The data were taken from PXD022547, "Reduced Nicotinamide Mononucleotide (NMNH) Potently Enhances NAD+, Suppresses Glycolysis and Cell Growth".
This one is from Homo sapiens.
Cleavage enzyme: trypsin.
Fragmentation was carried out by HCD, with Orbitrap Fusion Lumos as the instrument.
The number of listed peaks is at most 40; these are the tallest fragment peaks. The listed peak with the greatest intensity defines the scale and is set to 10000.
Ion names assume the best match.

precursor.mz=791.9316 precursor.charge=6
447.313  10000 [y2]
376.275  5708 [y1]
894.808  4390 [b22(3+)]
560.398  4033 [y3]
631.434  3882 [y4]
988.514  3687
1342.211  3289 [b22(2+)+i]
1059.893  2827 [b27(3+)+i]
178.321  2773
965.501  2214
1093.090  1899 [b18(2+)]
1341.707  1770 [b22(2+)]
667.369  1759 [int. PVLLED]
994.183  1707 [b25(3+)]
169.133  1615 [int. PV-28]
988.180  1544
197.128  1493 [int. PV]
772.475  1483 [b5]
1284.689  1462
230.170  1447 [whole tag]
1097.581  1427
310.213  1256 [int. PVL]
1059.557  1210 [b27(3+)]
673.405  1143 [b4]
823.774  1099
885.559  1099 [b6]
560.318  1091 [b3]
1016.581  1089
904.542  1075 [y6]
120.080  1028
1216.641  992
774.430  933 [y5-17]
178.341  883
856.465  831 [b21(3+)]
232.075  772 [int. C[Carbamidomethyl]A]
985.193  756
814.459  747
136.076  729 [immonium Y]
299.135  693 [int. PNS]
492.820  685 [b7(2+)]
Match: SK[TMT6plex]DIVLVAYSALGSHREEPWVDPNSPVLLEDPVLC[Carbamidomethyl]ALAK[TMT6plex]
Estimated confidence: fairly high
Molecular formula: C209[13C]8H347N51[15N]2O63S; Theoretical neutral mass: 4745.5508 Da; Matched intensity: 75%; Backbone bonds with an ion: 15 of 38; Neutral mass: 4745.546 Da